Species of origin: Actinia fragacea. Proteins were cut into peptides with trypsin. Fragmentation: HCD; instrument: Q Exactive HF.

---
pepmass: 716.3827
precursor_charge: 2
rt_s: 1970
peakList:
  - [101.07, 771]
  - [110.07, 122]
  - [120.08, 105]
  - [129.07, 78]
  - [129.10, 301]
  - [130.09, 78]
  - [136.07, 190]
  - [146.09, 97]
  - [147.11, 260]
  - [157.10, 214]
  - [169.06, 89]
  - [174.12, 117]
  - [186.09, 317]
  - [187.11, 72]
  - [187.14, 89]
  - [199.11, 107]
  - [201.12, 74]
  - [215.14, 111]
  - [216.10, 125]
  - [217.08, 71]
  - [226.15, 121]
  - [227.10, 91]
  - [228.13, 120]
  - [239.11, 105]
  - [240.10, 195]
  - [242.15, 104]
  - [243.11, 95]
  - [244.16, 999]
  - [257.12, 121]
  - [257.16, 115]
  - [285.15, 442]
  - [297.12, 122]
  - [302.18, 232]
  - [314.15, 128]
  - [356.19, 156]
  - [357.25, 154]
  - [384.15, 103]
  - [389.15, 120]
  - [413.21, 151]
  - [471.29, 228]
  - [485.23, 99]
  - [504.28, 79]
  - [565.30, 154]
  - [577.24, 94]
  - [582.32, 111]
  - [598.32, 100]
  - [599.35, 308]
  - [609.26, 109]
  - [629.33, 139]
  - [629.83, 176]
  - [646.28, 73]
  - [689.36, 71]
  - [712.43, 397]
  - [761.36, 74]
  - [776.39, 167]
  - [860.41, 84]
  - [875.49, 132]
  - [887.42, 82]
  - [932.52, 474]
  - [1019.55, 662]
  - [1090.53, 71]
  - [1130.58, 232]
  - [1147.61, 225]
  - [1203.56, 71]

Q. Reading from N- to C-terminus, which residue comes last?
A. Lysine, i.e. K.

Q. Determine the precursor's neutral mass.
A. The expression (m/z − 1.00728) × 2 evaluates to 1430.751 Da.

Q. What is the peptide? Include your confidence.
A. VGQQSGYIQNLPK
Confidence in the match: 0.99

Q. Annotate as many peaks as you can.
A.
244.16  y2+
101.07  immonium Q
1019.55  y9+
932.52  y8+
285.15  b3+
712.43  y6+
186.09  GQ internal
599.35  y5+
129.10  a2+
147.11  y1+
1130.58  y10-NH3+
471.29  y4+
1147.61  y10+
157.10  b2+
136.07  immonium Y
629.83  y11-H2O++ isotope
356.19  IQN internal
357.25  y3+
565.30  y10-H2O++
413.21  b4+
629.33  y11-H2O++
875.49  y7+
314.15  GQQ internal
216.10  QS internal
257.12  QQ internal
226.15  y2-H2O+
228.13  NL internal
257.16  a3+
582.32  y5-NH3+
242.15  IQ internal
243.11  QN internal
130.09  y1-NH3+

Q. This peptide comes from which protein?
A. Nucleosome assembly protein 1-like 1 (LOC116308635, A0A6P8J4J7, Actinia tenebrosa), residues 47 to 59 (other genes whose proteins hold it: 1).